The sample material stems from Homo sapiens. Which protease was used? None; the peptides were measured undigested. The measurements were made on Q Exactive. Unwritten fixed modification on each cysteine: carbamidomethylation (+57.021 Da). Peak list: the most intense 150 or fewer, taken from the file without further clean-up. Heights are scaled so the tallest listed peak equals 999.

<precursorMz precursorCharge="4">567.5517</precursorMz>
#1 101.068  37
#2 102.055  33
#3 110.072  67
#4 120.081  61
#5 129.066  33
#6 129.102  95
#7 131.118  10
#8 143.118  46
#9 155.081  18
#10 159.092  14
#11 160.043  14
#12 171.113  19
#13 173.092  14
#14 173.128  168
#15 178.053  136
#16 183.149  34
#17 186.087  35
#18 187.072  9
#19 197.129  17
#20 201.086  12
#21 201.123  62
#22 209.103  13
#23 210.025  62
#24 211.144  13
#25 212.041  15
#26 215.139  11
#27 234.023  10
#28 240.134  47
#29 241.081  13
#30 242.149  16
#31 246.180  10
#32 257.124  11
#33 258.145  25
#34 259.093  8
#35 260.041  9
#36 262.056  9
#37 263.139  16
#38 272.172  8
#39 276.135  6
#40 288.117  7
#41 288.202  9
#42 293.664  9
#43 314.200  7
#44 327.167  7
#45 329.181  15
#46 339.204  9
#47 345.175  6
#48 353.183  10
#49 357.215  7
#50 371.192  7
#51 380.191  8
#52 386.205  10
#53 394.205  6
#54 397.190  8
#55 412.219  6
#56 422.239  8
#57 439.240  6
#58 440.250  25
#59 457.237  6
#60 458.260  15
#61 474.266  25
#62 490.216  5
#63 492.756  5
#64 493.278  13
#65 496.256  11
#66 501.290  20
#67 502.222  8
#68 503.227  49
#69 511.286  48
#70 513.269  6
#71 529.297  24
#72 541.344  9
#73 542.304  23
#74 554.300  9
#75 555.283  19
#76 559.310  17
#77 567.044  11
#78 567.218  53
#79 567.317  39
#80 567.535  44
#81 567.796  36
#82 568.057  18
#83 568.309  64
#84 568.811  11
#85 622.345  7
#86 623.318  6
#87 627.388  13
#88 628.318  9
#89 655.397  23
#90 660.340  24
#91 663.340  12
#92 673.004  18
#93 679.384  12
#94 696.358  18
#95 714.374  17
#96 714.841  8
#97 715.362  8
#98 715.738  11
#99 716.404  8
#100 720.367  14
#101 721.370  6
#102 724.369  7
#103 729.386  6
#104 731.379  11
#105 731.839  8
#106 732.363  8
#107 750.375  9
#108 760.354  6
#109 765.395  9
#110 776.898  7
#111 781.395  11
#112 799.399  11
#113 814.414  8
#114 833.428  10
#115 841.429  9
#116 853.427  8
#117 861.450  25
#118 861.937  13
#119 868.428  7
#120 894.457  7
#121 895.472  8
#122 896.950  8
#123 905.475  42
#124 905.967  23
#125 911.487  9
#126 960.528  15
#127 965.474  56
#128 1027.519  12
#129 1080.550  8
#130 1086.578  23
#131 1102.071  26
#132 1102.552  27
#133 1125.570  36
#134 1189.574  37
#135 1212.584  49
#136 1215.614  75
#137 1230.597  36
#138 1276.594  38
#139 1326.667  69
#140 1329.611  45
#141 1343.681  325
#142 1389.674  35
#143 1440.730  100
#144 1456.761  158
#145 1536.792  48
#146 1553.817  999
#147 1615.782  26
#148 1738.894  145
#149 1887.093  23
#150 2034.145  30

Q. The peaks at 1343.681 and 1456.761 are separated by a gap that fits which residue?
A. That is a gap of 113.080, so it matches leucine or isoleucine (L/I) (residue mass 113.084).

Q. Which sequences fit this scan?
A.
1. TVGSLAGQPLQERAQAWGERL - 99%

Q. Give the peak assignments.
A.
288.202	y2+
474.266	y4+
660.340	y5+
731.379	y6+
1086.578	y9+
1215.614	y10+
1343.681	y11+
1456.761	y12+
1553.817	y13+
841.429	y14++
1738.894	y15+
905.475	y16++
201.123	b2+
258.145	b3+
345.175	b4+
458.260	b5+
529.297	b6+
714.374	b8+
1536.792	b15+
457.237	y4-NH3+
1326.667	y11-NH3+
663.340	y11-H2O++
720.367	y12-NH3++
861.450	y15-NH3++
896.950	y16-NH3++
240.134	b3-H2O+
327.167	b4-H2O+
440.250	b5-H2O+
511.286	b6-H2O+
696.358	b8-H2O+
173.128	a2+
129.066	internal AG
183.149	internal PL-CO
186.087	internal GQ
187.072	internal GE
211.144	internal PL
242.149	internal LQ
257.124	internal AGQ
329.181	internal GSLA
339.204	internal QPL
353.183	internal LQE-H2O
357.215	internal VGSL
371.192	internal LQE
102.055	immonium E
159.092	immonium W

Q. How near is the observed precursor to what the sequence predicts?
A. -1.8 ppm, based on a calculated m/z of 567.5527.

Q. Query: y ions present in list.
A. y2, y4, y5, y6, y9, y10, y11, y12, y13, y14, y15 and y16.

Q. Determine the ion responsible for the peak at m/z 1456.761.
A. The peak at m/z 1456.761 is the ion y12+, which here means the last 12 residues (LQERAQAWGERL), charge 1+.

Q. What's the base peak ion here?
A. Ion y13+ is the peak at m/z 1553.817: the last 13 residues (PLQERAQAWGERL), charge 1+.